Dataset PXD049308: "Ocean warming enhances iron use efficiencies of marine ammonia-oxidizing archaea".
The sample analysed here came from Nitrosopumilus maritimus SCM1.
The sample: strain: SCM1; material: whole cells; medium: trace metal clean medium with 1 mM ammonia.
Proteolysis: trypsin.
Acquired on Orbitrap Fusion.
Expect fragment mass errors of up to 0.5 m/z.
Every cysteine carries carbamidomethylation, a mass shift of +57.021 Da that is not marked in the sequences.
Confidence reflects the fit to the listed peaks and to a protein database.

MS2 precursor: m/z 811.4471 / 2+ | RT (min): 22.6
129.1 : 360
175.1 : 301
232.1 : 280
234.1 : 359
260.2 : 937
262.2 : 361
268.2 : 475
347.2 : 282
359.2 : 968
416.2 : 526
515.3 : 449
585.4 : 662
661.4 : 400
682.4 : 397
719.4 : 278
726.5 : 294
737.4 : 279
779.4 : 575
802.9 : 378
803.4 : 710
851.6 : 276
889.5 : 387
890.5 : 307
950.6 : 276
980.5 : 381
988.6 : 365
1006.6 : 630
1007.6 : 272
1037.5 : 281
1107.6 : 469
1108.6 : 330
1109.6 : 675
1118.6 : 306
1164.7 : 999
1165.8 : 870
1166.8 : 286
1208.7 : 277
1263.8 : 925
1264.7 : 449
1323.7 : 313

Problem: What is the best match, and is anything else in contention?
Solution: VCVVGTGGLGHPIISR
Certainty: 99%
Other candidates: n/a

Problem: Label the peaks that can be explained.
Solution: 1164.7 y12 | 359.2 b3 | 260.2 b2 | 1263.8 y13 | 1165.8 y12 isotope | 585.4 y5 | 1006.6 y10 | 779.4 y7 | 1107.6 y11 | 515.3 b5 | 1264.7 y13 isotope | 262.2 y2 | 1108.6 y11 isotope | 175.1 y1 | 1037.5 b11 | 232.1 a2 | 1007.6 y10 isotope

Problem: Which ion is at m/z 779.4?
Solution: At m/z 779.4: y7, corresponding to the last 7 residues (GHPIISR), charge 1+.

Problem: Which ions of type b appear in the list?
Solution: b2, b3, b5 and b11.

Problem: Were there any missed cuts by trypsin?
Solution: No, none.

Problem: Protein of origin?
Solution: UBA/THIF-type NAD/FAD binding protein (Nmar_1548, A9A4Z0), residues 126 to 141.